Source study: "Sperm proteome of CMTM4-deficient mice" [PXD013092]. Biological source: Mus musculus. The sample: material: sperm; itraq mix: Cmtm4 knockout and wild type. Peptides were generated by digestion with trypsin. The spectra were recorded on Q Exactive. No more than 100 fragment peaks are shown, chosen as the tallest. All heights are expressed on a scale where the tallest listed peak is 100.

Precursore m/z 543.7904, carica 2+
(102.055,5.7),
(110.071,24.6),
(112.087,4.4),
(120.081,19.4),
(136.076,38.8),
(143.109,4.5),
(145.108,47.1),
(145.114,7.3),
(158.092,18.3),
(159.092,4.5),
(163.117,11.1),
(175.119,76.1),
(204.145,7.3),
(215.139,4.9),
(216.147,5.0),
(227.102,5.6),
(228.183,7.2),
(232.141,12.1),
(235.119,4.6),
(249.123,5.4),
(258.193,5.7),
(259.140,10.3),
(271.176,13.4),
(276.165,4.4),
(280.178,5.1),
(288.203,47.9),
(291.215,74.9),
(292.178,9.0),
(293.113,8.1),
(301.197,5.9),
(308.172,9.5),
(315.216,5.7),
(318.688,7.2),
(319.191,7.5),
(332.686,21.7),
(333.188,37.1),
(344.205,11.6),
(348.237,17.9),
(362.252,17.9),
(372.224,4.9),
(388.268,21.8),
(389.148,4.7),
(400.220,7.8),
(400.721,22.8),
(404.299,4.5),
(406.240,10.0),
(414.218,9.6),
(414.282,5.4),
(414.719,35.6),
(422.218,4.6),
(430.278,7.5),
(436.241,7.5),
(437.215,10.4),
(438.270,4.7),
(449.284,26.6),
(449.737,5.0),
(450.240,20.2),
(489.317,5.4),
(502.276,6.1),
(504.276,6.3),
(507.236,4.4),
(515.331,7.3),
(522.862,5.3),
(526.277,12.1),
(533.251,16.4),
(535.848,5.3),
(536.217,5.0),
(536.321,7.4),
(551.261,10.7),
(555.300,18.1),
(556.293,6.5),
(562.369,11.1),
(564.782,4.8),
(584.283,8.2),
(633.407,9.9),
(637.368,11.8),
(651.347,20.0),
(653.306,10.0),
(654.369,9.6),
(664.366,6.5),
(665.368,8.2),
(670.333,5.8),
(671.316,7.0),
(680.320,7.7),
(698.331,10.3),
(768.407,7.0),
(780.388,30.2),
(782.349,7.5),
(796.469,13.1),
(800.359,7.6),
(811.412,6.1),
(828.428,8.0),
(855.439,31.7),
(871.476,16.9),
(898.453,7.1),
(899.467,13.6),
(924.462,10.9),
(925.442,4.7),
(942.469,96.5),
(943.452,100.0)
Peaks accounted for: 175.119 y1 +R, 276.165 y2 +T, 536.321 y4 +FL, 637.368 y5 +T, 319.191 y5++, 768.407 y6 +M, 855.439 y7 +S, 232.141 b1 +(+144.10)-S, 551.261 b4 +SMT, 698.331 b5 +F, 811.412 b6 +L, 158.092 y1-NH3, 259.140 y2-NH3, 372.224 y3-NH3, 533.251 b4-H2O, 680.320 b5-H2O, 204.145 a1, 422.218 a3, 670.333 a5, 112.087 immonium R-NH3, 120.081 immonium F, 145.108 whole tag
ID: (+144.10)-SSMTFLTR [near certain, 99%]
Modifications: an iTRAQ 4-plex tag on the N-terminus; Molecular formula: C44[13C]3H79N12[15N]O14S; Calculated mass: 1085.5661 Da; Mass error: +0.1 ppm; Matched intensity: 23%; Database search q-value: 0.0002; Protein: RNA-splicing ligase RtcB homolog (Rtcb, Q99LF4); Location: 322-329; Organism: Mus musculus; Residues the ladder does not order: none